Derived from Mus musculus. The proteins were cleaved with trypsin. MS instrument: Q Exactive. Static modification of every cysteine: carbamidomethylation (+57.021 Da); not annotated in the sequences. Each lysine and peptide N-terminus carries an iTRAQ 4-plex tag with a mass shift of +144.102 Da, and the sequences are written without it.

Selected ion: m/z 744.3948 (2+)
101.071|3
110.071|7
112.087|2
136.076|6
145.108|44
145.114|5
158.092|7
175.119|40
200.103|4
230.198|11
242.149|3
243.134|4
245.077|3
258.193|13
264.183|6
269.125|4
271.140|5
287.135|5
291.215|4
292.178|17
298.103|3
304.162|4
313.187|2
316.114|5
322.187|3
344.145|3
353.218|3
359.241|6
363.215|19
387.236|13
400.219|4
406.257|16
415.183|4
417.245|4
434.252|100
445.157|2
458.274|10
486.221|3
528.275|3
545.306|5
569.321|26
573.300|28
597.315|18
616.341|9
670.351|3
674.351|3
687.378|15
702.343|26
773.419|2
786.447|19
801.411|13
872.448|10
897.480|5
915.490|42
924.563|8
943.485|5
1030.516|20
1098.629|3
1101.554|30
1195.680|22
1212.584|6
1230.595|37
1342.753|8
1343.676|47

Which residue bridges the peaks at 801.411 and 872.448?
The peaks are 71.037 apart, matching alanine (A) with residue mass 71.037.

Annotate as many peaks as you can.
cleaved tag 145.108; y8+ 915.490; y1+ 175.119; y11+ 1230.595; y10+ 1101.554; b4+ 573.300; b5+ 702.343; y9+ 1030.516; y7+ 786.447; y6+ 687.378; b2+ 387.236; b1+ 258.193; b6+ 801.411; a1+ 230.198; b7+ 872.448; b3+ 458.274; y5+ 616.341; y1-NH3+ 158.092; y11-H2O+ 1212.584; a2+ 359.241; y2-NH3+ 287.135; internal AAQ 271.140; internal EAD 316.114; b8+ 943.485; y8-H2O+ 897.480; y4+ 545.306; y3+ 417.245; y3-NH3+ 400.219; y2+ 304.162; internal AQ 200.103; internal LE 243.134; internal ADEV 415.183; a5+ 674.351; internal DE 245.077; imm Q 101.071; y4-NH3+ 528.275; internal QL 242.149; internal DEV 344.145; internal EAD-H2O 298.103; y6-NH3+ 670.351; internal EADE 445.157; imm R-NH3 112.087; internal AQL 313.187; a6+ 773.419

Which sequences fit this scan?
LEADEVAAQLER (99%)

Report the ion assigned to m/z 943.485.
For m/z 943.485, the assignment is b8+: the first 8 residues (LEADEVAA), charge 1+.